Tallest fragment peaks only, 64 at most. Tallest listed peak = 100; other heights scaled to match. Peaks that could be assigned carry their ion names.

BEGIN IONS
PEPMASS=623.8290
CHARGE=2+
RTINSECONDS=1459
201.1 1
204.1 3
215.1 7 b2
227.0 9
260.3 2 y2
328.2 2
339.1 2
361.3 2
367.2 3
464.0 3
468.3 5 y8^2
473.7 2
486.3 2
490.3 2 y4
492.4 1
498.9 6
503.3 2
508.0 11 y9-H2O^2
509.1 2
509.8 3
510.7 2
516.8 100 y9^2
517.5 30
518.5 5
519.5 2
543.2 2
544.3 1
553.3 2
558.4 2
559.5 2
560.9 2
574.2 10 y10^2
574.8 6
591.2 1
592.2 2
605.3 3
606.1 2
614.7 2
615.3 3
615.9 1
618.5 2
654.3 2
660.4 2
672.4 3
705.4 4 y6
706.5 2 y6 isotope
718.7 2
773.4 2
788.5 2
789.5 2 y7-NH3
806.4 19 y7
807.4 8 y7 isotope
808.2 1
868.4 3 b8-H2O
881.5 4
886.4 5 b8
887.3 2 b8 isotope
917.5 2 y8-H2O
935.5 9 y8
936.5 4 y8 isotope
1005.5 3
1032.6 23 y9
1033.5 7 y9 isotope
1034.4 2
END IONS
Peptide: VDPETSKETLK
Posterior probability: 99%
Modifications: none
Formula: C53H91N13O21
Bonds covered: 8 of 10
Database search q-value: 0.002
Observed mass: 1245.643 Da

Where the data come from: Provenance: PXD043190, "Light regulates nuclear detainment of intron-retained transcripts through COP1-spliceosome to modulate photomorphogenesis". Taxon: Arabidopsis thaliana. Recorded for this sample: genotype: DCS5 overexpression (YFP tag); treatment: immunoprecipitation bait DCS5 (YFP tag). Cleavage enzyme: trypsin. Precursors were fragmented using HCD; instrument: Orbitrap Fusion. Expect fragment mass errors of up to 0.5 m/z.